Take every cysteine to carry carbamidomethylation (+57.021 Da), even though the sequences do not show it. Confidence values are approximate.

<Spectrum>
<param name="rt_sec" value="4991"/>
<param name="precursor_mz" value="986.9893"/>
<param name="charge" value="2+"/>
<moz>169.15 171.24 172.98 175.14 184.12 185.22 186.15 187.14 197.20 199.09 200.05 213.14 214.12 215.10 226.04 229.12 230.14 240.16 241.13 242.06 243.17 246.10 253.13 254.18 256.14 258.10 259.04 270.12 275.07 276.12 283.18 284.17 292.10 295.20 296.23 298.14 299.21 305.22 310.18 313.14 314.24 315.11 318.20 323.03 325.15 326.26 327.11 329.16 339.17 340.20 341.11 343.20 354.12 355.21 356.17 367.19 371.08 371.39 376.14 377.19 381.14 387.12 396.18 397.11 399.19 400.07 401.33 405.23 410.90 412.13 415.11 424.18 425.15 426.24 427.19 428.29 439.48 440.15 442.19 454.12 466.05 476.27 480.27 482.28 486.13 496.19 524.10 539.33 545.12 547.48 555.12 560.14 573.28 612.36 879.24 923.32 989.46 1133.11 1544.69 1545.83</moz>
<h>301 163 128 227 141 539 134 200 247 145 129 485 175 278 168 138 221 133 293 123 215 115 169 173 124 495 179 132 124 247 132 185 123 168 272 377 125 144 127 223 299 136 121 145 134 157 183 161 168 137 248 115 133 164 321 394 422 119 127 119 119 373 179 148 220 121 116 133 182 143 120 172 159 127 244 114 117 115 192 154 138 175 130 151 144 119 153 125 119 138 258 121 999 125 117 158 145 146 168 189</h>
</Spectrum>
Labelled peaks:
ion	m/z
b2	185.22
y2-18	258.10
y2	276.12
b3-18	295.20
b3-17	296.23
b3	313.14
y3-18	387.12
y3	405.23
b4-18	424.18
b4	442.19
y4	476.27
y5	573.28
b6	612.36
y9	989.46
Proposed sequence: LAQELGAETATLSDPAEEK
Match confidence: secure
Molecular formula: C83H137N21O34
Calculated monoisotopic mass: 1971.9637 Da
Intensity explained: 22%
Cleavages seen: 9 of 18
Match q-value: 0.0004
Taxon: Escherichia coli

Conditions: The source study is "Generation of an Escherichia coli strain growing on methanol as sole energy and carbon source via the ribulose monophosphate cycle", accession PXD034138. The specimen is from Escherichia coli. Experimental condition: material: cells. The protease here was trypsin. Instrument = Orbitrap Fusion Lumos. MS2 resolution: low (0.5 m/z tolerance).